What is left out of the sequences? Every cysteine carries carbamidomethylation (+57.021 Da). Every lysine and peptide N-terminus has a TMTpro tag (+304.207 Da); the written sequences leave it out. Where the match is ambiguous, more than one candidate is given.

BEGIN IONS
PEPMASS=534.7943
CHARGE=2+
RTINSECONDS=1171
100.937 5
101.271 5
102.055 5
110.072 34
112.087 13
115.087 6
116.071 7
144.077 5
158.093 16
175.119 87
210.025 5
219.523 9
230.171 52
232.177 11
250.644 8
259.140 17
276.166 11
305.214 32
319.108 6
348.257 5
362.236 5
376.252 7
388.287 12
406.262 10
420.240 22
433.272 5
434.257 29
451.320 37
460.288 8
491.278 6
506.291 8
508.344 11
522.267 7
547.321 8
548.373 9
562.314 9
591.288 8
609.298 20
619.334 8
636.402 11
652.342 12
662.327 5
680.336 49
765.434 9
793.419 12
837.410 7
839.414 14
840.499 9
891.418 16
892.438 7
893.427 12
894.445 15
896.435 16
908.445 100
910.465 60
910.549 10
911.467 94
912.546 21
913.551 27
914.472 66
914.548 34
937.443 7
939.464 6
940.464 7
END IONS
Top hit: GCSAITR - high
Mods: only the fixed ones; Calculated mass: 1067.5718 Da; Cleavages seen: 6 of 6; Measured neutral mass: 1067.574 Da; Residues whose order the peaks leave open: none
Annotation: 112.087 [imm(R-NH3)]; 158.093 [y1-NH3]; 175.119 [y1]; 259.140 [y2-NH3]; 276.166 [y2]; 305.214 [intact tag]; 319.108 [int CSA]; 362.236 [b1]; 460.288 [y4]; 522.267 [b2]; 547.321 [y5]; 591.288 [b3-H2O]; 609.298 [b3]; 652.342 [a4]; 662.327 [b4-H2O]; 680.336 [b4]; 793.419 [b5]

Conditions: Sample source (organism): Arabidopsis thaliana. Experimental condition: material: seedlings; medium: MS solid medium. Cleavage enzyme: trypsin. The peptide ions were fragmented by HCD; the mass spectrometer was Q Exactive HF.